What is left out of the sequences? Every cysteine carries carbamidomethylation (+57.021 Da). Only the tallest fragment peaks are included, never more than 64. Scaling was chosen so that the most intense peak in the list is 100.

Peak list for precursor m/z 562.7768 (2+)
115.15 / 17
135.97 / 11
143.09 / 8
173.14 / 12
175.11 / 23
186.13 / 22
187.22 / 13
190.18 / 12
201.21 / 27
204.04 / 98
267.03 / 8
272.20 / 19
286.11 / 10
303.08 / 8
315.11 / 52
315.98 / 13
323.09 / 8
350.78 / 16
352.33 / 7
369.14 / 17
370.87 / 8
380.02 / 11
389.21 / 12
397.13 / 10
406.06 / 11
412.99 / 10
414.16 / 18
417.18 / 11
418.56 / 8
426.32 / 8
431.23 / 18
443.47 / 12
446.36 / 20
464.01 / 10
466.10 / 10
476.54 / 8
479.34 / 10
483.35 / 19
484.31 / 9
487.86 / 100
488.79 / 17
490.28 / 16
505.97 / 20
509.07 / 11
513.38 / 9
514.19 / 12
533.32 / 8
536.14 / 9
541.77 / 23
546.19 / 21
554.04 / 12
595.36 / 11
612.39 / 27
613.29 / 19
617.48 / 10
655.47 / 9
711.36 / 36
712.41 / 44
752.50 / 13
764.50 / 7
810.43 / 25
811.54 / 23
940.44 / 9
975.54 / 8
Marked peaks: b1 (115.15) | y1 (175.11) | b2 (186.13) | b3 (315.11) | y3-NH3 (352.33) | y3 (369.14) | b4 (414.16) | y4 (483.35) | y9^2 (505.97) | b5 (513.38) | p-H2O^2 (554.04) | y5 (612.39) | y6 (711.36) | y7 (810.43)
Candidate: (+43.01)-AAEVVENGHR
Confidence: 0.85
Molecular formula: C45H73N17O17; Theoretical neutral mass: 1123.5370 Da; Matched intensity: 27%; Bond coverage: 8 of 9; Neutral mass: 1123.539 Da; Residues the ladder does not order: G8-H9

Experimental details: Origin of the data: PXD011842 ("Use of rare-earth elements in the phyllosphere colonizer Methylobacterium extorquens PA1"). Taxon: Methylorubrum extorquens PA1. Sample details: strain: PA1; material: bacterial cells. The peptides come from proteins digested with trypsin. Acquisition details: instrument Orbitrap Fusion, fragmentation HCD. MS2 resolution: low (0.5 m/z tolerance).